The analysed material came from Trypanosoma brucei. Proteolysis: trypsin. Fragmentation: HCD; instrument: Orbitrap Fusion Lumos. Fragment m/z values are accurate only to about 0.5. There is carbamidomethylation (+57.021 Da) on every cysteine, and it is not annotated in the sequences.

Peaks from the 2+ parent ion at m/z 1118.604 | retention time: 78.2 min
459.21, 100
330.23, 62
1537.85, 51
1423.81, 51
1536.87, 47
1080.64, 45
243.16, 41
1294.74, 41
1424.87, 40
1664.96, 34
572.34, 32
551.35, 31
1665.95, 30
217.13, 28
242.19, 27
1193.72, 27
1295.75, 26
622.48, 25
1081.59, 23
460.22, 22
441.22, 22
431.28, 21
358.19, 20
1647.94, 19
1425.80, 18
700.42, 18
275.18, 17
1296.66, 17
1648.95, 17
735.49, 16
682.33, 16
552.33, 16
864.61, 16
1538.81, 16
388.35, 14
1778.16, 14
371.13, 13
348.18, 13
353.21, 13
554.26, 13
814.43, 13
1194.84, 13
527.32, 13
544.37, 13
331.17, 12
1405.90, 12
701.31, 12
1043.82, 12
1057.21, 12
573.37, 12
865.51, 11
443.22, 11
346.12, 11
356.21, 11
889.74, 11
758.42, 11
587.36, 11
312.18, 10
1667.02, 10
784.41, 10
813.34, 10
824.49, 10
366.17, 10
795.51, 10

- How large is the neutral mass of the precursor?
  2235.193 Da, calculated as (m/z − 1.00728) × 2.

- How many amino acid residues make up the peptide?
  19 residues long.

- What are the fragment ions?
  459.21: b4
330.23: b3
1537.85: y13 M+1
1423.81: y12
1536.87: y13
1080.64: y9
1294.74: y11
1424.87: y12 M+1
1664.96: y14
572.34: b5
551.35: y4
1665.95: y14 M+1
217.13: b2
1193.72: y10
1295.75: y11 M+1
622.48: y5
1081.59: y9 M+1
460.22: b4 M+1
441.22: b4-H2O
431.28: a4
1647.94: y14-NH3
700.42: b6
275.18: y2
1648.95: y14-NH3 M+1
735.49: y6
682.33: b6-H2O
864.61: y7
388.35: y3
1778.16: y15
554.26: b5-H2O
1194.84: y10 M+1
544.37: a5
1405.90: y12-H2O
573.37: b5 M+1
865.51: y7 M+1
889.74: y15²⁺
312.18: b3-H2O
813.34: b7
795.51: b7-H2O

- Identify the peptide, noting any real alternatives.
  TDLEIQLETLSEELAYLKK
Certainty: near certain, 99%

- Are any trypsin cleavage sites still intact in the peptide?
  1 found, after K18.

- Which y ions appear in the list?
  y2, y3, y4, y5, y6, y7, y9, y10, y11, y12, y13, y14 and y15.

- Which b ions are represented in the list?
  b2, b3, b4, b5, b6 and b7.